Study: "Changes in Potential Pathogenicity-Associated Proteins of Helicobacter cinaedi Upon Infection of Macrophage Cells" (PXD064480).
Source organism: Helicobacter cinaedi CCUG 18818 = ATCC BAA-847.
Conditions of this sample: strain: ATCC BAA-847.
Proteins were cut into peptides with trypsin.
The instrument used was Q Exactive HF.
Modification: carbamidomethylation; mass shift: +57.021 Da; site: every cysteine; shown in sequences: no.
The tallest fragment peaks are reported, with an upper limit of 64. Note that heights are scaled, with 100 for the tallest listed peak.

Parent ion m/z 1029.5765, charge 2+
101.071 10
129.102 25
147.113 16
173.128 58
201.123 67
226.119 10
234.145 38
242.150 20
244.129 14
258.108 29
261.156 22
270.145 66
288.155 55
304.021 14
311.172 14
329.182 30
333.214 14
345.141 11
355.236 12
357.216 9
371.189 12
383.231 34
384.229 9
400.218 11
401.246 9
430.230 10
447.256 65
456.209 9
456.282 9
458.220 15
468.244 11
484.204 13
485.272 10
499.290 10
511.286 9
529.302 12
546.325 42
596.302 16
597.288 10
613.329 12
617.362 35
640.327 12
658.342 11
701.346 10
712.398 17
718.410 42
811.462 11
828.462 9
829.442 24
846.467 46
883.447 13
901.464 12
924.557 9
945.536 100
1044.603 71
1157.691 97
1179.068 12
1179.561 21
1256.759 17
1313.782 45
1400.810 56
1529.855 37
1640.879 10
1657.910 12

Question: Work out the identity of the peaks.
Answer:
147.11 → y1
234.15 → y2
333.21 → y3
447.26 → y4
546.33 → y5
617.36 → y6
718.41 → y7
846.47 → y8
945.54 → y9
1044.60 → y10
1157.69 → y11
1256.76 → y12
1313.78 → y13
1400.81 → y14
1529.86 → y15
1657.91 → y16
201.12 → b2
288.16 → b3
529.30 → b5
658.34 → b6
901.46 → b9
129.10 → y1-18
430.23 → y4-17
828.46 → y8-18
829.44 → y8-17
1640.88 → y16-17
270.15 → b3-18
383.23 → b4-18
511.29 → b5-18
640.33 → b6-18
883.45 → b9-18
173.13 → a2
226.12 → internal SGV-18
242.15 → internal LQ
244.13 → internal SGV
258.11 → internal QE
311.17 → internal SLQ-18
329.18 → internal SLQ
345.14 → internal QES
357.22 → internal SGVL
400.22 → internal VQTA
101.07 → immonium Q

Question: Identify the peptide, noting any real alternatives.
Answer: SLSLQESGVLVVQTAVNVSK
Confidence: 99%

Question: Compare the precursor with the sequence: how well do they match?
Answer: The calculated m/z equals 1029.5757; accordingly, the error equals +0.8 ppm.

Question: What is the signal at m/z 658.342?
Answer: It is b6 at m/z 658.342: the first 6 residues (SLSLQE), charge 1+.

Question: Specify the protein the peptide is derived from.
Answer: Large ribosomal subunit protein uL23 (rplW, A0AAI8MLD9), residues 16 to 35.

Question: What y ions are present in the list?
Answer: y1, y2, y3, y4, y5, y6, y7, y8, y9, y10, y11, y12, y13, y14, y15 and y16.